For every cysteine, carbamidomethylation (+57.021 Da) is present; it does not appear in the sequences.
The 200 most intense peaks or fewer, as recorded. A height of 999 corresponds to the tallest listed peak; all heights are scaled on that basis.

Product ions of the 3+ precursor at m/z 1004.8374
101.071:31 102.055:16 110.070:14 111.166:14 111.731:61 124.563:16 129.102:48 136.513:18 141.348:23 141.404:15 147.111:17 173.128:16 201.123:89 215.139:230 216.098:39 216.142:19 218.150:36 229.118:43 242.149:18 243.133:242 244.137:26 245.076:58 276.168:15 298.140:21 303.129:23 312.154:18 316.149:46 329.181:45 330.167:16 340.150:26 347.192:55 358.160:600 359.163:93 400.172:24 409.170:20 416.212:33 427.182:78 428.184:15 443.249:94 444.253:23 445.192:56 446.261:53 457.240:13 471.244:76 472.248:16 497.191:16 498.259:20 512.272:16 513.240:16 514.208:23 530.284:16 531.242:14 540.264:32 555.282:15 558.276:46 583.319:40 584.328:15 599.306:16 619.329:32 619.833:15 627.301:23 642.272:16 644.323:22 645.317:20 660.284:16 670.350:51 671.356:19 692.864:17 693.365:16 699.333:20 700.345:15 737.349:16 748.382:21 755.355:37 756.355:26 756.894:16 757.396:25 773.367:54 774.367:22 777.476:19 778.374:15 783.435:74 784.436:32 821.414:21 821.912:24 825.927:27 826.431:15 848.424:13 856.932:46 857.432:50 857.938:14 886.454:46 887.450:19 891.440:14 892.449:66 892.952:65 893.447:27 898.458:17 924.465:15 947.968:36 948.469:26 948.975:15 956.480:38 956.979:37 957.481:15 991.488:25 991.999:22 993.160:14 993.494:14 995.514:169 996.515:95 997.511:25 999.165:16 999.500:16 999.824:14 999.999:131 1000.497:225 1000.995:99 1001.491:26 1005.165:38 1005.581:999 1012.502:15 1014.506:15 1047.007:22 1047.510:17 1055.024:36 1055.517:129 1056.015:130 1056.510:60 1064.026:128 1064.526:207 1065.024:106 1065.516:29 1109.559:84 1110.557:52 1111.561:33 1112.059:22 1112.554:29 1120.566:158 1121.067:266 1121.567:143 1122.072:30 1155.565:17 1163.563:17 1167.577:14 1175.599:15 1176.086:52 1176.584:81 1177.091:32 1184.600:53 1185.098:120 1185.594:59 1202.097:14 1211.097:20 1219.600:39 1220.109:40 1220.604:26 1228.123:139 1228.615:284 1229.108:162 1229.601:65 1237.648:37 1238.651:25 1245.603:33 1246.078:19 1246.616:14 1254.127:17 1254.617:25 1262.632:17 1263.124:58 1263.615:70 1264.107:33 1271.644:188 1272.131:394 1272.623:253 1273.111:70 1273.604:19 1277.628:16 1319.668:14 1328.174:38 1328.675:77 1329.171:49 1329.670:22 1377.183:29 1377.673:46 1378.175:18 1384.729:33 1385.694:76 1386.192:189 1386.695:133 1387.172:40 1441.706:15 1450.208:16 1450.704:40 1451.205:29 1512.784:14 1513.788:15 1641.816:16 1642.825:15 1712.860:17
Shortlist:
* IEDLSSQLQSQAAEQFKNPDLSHVEAK (prob. 99%)
Molecular formula: C129H206N36O47 | From protein: NAC-A/B domain-containing protein (AXG93_1406s1270, A0A176W222) | Taxon: Marchantia polymorpha | Residues whose order the peaks leave open: none
Fragment annotation:
mz,ion
358.160,b3
1228.615,y22 2+ isotope
1121.067,y20 2+ isotope
243.133,b2
215.139,a2
1000.497,b18-H2O 2+
1064.526,y19 2+ isotope
1386.192,y25 2+ isotope
995.514,y9
1229.108,y22 2+ 2nd isotope
1120.566,y20 2+
1121.567,y20 2+ 2nd isotope
1228.123,y22 2+
1386.695,y25 2+ 2nd isotope
999.999,y18 2+
1056.015,y19-NH3 2+ isotope
1055.517,y19-NH3 2+
1064.026,y19 2+
1185.098,y21 2+ isotope
1065.024,y19 2+ 2nd isotope
1000.995,b18-H2O 2+ isotope
996.515,y9 isotope
443.249,a4
359.163,b3 isotope
201.123,y2-NH3
1109.559,y10
1176.584,y21-NH3 2+ isotope
1328.675,y24 2+ isotope
471.244,b4
1385.694,y25 2+
783.435,y7
1263.615,y23-NH3 2+ isotope
892.449,y16 2+
1229.601,y22 2+ 3rd isotope
892.952,y16 2+ isotope
1056.510,y19-NH3 2+ 2nd isotope
1185.594,y21 2+ 2nd isotope
245.076,int. ED
1263.124,y23-NH3 2+
445.192,int. EDLS
347.192,y3
773.367,b7
1184.600,y21 2+
446.261,y4
1110.557,y10 isotope
1176.086,y21-NH3 2+
670.350,y6
857.432,y15 2+ isotope
1329.171,y24 2+ 2nd isotope
129.102,y1-H2O
886.454,b8
558.276,b5
856.932,y15 2+
316.149,int. DLS
1377.673,y25-NH3 2+ isotope
329.181,y3-H2O
229.118,int. DL
1450.704,y26 2+ isotope
583.319,y5
1220.109,y22-NH3 2+ isotope
216.098,int. SQ
1219.600,y22-NH3 2+
1328.174,y24 2+
956.480,y17 2+
956.979,y17 2+ isotope
1237.648,y11
755.355,b7-H2O
218.150,y2
947.968,y17-NH3 2+
1055.024,y19-H2O 2+
1384.729,y12
416.212,int. LSSQ
1264.107,y23-NH3 2+ 2nd isotope
1111.561,y10 2nd isotope
619.329,y11 2+
540.264,b5-H2O
784.436,y7 isotope
1177.091,y21-NH3 2+ 2nd isotope
101.071,immonium Q
1122.072,y20 2+ 3rd isotope
1451.205,y26 2+ 2nd isotope
1065.516,y19 2+ 3rd isotope
1377.183,y25-NH3 2+
893.447,y16 2+ 2nd isotope
948.469,y17-NH3 2+ isotope
340.150,b3-H2O
756.355,b7-H2O isotope
244.137,b2 isotope
1001.491,b18-H2O 2+ 2nd isotope
1220.604,y22-NH3 2+ 2nd isotope
1238.651,y11 isotope
757.396,y13 2+ isotope
997.511,y9 2nd isotope
991.488,y18-NH3 2+
821.912,y14 2+ isotope
444.253,a4 isotope
303.129,int. SSQ
627.301,b6-H2O
774.367,b7 isotope
1329.670,y24 2+ 3rd isotope
298.140,int. DLS-H2O
821.414,y14 2+
748.382,y13-NH3 2+
498.259,y9 2+
216.142,a2 isotope
887.450,b8 isotope
671.356,y6 isotope
242.149,int. QL
1378.175,y25-NH3 2+ 2nd isotope
692.864,y12 2+
1163.563,b21-NH3 2+
898.458,y8
147.111,y1
1262.632,y23-H2O 2+
1712.860,y15
693.365,y12 2+ isotope
999.165,p-NH3 3+
1641.816,y14
999.500,p-NH3 3+ isotope
330.167,a3
102.055,immonium E
530.284,a5
756.894,y13 2+
472.248,b4 isotope
1450.208,y26 2+
555.282,y10 2+
276.168,int. FK
1175.599,y21-H2O 2+
948.975,y17-NH3 2+ 2nd isotope
1513.788,y13 isotope
1014.506,b9
1642.825,y14 isotope
619.833,y11 2+ isotope
957.481,y17 2+ 2nd isotope
1512.784,y13
110.070,immonium H
857.938,y15 2+ 2nd isotope
1319.668,y24-NH3 2+
848.424,y15-NH3 2+
457.240,int. SQLQ

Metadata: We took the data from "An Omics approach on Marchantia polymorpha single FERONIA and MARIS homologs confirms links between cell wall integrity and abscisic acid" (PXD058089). Organism(s): Marchantia polymorpha. The sample: run type: fraction series; material: thallus with rhizoids; pooled conditions: Tak-1, Tak-2, Mpfer-1, Mpmri-1; extract: strong cation exchange fractionation; fraction: SCX fraction 6. Protease: trypsin. Spectra from Q Exactive Plus, fragmentation method HCD.